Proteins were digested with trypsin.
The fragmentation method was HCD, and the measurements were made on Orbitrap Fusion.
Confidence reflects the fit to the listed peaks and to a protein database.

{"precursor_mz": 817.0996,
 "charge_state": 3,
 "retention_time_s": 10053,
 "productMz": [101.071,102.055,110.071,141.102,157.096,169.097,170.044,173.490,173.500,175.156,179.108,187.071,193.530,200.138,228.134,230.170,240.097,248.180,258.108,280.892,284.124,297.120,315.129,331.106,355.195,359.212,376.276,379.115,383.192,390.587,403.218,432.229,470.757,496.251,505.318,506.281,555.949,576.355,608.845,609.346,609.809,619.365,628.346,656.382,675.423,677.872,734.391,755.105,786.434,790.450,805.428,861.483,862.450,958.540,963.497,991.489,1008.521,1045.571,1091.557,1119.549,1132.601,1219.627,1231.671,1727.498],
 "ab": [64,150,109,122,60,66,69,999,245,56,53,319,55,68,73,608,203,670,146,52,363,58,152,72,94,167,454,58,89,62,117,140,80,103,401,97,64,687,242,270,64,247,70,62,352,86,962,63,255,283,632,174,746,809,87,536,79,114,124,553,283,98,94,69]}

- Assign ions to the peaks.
  734.391 = b_4 | 958.540 = y_7 | 862.450 = b_6 | 576.355 = y_3 | 805.428 = b_5 | 230.170 = whole tag | 1119.549 = b_8 | 991.489 = b_7 | 376.276 = y_1 | 505.318 = y_2 | 284.124 = internal-PAD | 675.423 = y_4 | 187.071 = internal-DA | 1132.601 = y_9 | 790.450 = y_5 | 619.365 = b_3 | 240.097 = internal-EQ-H2O | 861.483 = y_6 | 359.212 = b_1 | 315.129 = internal-GEQ | 102.055 = Imm-E | 258.108 = internal-EQ | 1091.557 = a_8 | 141.102 = internal-PA-CO | 1045.571 = y_8 | 506.281 = b_2 | 1231.671 = y_10 | 383.192 = internal-PADV | 963.497 = y_17-H2O^2+ | 228.134 = internal-QV | 200.138 = internal-QV-CO | 169.097 = internal-PA | 101.071 = Imm-Q | 297.120 = internal-GEQ-H2O

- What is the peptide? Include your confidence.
  1) [+229.1629]-EFLDAGEQVVSSPADVAEK[+229.1629], probability 99%

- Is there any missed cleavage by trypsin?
  Missed cleavages: none.

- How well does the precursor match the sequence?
  Calc. m/z 817.1003, error -0.8 ppm.